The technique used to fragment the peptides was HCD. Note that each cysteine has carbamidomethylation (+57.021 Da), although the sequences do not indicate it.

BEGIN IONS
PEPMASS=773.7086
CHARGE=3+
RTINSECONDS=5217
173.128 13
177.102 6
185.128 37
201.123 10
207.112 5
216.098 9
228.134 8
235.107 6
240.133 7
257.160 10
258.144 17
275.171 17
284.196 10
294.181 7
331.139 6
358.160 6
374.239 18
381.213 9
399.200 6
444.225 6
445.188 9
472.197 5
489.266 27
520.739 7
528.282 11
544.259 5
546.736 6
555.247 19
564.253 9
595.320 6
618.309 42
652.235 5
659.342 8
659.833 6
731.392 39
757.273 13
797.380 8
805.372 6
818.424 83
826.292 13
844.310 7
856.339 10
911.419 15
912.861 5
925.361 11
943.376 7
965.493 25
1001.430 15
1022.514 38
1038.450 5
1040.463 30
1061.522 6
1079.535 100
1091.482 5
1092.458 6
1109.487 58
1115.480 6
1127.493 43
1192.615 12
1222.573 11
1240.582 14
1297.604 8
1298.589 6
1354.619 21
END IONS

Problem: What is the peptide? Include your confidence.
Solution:
#1 ALVSSHSDNESLGGFSIEDVQK (99%)

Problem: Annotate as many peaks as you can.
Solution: [(275.171, "y2"), (374.239, "y3"), (489.266, "y4"), (618.309, "y5"), (731.392, "y6"), (818.424, "y7"), (965.493, "y8"), (1022.514, "y9"), (1079.535, "y10"), (1192.615, "y11"), (185.128, "b2"), (284.196, "b3"), (595.320, "b6"), (797.380, "b8"), (911.419, "b9"), (1040.463, "b10"), (520.739, "b10^2"), (1127.493, "b11"), (564.253, "b11^2"), (1240.582, "b12"), (1297.604, "b13"), (1354.619, "b14"), (257.160, "y2-H2O"), (258.144, "y2-NH3"), (1061.522, "y10-H2O"), (1109.487, "b11-H2O"), (555.247, "b11-H2O^2"), (1222.573, "b12-H2O"), (173.128, "int SL-CO"), (201.123, "int SL"), (207.112, "int FS-CO"), (228.134, "int VQ"), (235.107, "int FS"), (358.160, "int IED")]

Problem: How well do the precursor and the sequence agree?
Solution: Compared with the calculated m/z (773.7082), the error amounts to +0.6 ppm.

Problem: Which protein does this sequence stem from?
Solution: PHD finger protein 6 (PHF6, Q8IWS0), residues 51 to 72.